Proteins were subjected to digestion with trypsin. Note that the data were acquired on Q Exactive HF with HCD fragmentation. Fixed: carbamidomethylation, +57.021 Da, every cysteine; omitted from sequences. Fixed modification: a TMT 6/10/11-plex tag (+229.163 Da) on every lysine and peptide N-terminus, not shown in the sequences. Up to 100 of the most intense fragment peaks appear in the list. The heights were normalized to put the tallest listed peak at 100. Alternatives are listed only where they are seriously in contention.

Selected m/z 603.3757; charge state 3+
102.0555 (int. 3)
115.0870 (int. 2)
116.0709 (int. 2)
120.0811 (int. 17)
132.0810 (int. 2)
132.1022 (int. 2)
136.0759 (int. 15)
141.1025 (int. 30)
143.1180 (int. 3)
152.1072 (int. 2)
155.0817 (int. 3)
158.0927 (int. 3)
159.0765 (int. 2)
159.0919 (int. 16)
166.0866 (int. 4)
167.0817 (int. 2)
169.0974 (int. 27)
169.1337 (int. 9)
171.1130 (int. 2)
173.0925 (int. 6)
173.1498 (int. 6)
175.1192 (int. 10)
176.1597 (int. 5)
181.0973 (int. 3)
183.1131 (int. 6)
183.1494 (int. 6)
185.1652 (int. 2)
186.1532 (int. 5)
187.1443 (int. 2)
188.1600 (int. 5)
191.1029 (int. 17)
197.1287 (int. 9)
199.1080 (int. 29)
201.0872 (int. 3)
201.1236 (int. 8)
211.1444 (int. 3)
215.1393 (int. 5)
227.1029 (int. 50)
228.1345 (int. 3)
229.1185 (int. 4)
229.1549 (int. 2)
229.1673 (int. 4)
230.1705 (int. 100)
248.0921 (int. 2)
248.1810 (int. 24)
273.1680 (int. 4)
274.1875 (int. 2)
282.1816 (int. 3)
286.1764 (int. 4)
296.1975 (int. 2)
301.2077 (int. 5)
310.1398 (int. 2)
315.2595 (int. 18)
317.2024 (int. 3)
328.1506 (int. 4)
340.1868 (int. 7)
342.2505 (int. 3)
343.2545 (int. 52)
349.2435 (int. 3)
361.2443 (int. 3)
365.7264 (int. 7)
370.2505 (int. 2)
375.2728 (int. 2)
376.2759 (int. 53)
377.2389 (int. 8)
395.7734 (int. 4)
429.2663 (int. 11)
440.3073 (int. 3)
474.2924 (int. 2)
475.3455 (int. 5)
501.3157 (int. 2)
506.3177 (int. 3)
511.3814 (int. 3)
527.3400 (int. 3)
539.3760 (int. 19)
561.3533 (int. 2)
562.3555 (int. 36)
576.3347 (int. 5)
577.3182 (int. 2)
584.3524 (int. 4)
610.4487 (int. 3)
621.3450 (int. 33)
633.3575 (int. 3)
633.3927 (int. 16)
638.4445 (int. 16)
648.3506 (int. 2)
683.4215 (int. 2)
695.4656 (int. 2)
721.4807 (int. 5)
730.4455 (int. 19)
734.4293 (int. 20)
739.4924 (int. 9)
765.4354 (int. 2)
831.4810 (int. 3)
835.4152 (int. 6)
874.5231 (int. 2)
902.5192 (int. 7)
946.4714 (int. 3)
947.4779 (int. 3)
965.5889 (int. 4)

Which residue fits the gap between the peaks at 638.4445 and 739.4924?
That is a gap of 101.0479, so it matches threonine (T) (residue mass 101.0477).

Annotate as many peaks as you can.
102.0555: imm E, 159.0919: imm W, 230.1705: whole tag, 273.1680: y2-NH3++, 282.1816: LPA internal, 296.1975: PVV internal, 310.1398: TPE-H2O internal, 315.2595: a1+, 317.2024: y3++, 328.1506: TPE internal, 340.1868: PEL internal, 343.2545: b1+, 365.7264: y4++, 376.2759: y1+, 440.3073: b2+, 511.3814: a3+, 539.3760: b3+, 562.3555: y2+, 610.4487: a4+, 633.3927: y3+, 638.4445: b4+, 721.4807: b5-H2O+, 730.4455: y4+, 739.4924: b5+, 965.5889: b7+

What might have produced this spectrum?
1. IPVVTPELPAWK (prob. 99%)

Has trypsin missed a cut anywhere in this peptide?
It has none.

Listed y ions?
y1, y2, y3 and y4.